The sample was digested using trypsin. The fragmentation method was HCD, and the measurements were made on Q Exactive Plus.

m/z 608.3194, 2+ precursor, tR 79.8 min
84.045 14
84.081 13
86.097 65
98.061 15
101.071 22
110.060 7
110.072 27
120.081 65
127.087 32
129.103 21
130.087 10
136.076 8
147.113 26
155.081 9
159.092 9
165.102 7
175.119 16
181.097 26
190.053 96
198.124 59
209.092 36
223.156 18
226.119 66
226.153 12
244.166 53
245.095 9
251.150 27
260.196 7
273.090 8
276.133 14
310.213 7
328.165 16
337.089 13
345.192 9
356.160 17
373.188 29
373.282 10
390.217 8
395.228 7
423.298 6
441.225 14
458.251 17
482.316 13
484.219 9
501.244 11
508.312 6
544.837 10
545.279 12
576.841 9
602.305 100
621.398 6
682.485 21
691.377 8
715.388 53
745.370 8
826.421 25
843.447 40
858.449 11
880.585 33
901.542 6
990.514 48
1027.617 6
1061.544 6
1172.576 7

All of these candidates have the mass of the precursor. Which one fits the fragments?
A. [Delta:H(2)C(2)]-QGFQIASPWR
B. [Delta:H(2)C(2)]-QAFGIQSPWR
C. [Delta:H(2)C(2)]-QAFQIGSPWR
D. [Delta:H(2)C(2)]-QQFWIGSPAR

Candidate C. Tally of matched b and y ions: 5 for A, 9 for B, 12 for C and 3 for D.

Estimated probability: 0.85
Assigned peaks:
  84.045 imm Q-NH3
  86.097 imm L/I
  101.071 imm Q
  120.081 imm F
  127.087 a1+
  155.081 b1+
  159.092 imm W
  175.119 y1+
  198.124 a2+
  209.092 b2-NH3+
  226.119 b2+
  276.133 internal FQ
  345.192 a3+
  356.160 b3-NH3+
  373.188 b3+
  441.225 y3-NH3+
  458.251 y3+
  484.219 b4-NH3+
  501.244 b4+
  545.279 y4+
  602.305 y5+
  715.388 y6+
  826.421 y7-NH3+
  843.447 y7+
  990.514 y8+
  1061.544 y9+